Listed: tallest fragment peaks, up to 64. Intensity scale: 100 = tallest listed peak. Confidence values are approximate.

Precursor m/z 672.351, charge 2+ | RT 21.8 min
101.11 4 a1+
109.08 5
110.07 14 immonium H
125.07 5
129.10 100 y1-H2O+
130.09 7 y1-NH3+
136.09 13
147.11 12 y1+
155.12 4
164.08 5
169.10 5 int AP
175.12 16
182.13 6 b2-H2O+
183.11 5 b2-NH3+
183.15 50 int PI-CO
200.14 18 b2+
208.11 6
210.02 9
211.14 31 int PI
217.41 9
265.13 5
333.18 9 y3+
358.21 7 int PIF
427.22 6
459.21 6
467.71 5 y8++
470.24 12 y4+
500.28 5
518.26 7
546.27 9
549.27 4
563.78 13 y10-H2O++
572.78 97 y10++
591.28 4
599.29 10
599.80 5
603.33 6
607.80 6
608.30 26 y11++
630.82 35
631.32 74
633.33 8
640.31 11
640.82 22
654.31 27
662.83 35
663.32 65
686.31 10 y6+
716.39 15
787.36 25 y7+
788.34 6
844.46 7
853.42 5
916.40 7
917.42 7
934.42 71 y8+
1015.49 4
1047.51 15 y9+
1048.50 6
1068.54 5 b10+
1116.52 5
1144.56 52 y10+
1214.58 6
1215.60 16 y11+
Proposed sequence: KAPIFTSEHGEK [99%]
PTMs: none
Chemical formula: C60H94N16O19
Explained intensity: 56%
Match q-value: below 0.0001
Protein match: Cytoplasmic protein NCK2 (Nck2, O55033)
Position in protein: 361-372
Protein's organism: Mus musculus
Observed mass: 1342.687 Da

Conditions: The sample is from Mus musculus. Experimental condition: strain: C57BL/6; material: jejunum enterocytes. Digest: trypsin. Fragmented by HCD.